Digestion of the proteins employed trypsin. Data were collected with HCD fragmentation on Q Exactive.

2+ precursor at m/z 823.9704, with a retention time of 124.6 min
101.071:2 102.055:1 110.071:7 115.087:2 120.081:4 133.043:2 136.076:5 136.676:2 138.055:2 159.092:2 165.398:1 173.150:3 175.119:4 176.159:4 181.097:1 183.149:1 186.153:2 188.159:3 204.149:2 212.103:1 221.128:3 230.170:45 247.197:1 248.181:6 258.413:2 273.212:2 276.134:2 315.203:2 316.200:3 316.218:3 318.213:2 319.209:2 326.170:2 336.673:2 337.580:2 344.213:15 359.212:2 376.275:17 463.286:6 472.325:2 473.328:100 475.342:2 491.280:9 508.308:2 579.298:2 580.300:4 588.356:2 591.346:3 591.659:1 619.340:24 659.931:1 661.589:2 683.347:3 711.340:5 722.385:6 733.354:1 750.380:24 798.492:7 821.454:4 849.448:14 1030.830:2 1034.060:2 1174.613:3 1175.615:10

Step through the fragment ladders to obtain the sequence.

The neutral mass of the precursor (m/z 823.9704, 2+) is 1645.926 Da.

Reading from the C-terminal end, the y series starts at water plus a proton (19.018):
y1 376.275: +357.257 = K(+229.16)
y2 473.328: +97.053 = P
y3 588.356: +115.028 = D
y5 798.492: +210.136 = a gap that could be L/I + P
MH+ minus the last y ion: 848.44 = a stretch of undetermined residues

Series: b; read from: N-terminus; start: a proton (1.007):
b1 344.213: +343.206 = N with the terminal +229.16
b2 491.280: +147.067 = F
b3 619.340: +128.060 = Q
b4 750.380: +131.040 = M
b5 849.448: +99.068 = V
b ion 1174.613: +325.165 = a stretch of undetermined residues
Final b -> MH+ less water: 454.31 = a gap that could be K(+229.16) + P

Reading, N- to C-terminus: [+229.1629]-NFQMV<210.136>DPK[+229.1629] (unresolved stretches are given as masses).

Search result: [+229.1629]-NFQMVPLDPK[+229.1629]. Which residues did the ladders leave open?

PL accounts for the 210.136 gap (calc. 210.137).
Whole peptide: calculated 1645.927 Da, measured 1645.926.

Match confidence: confident, 99%
Ion assignments: Q immonium = 101.071; F immonium = 120.081; tag ion = 230.170; int(FQ) = 276.134; a1 = 316.218; int(PLD) = 326.170; b1 = 344.213; y1 = 376.275; a2 = 463.286; y2 = 473.328; b2 = 491.280; y3 = 588.356; a3 = 591.346; b3 = 619.340; a4 = 722.385; b4-NH3 = 733.354; b4 = 750.380; y5 = 798.492; a5 = 821.454; b5 = 849.448; b8 = 1174.613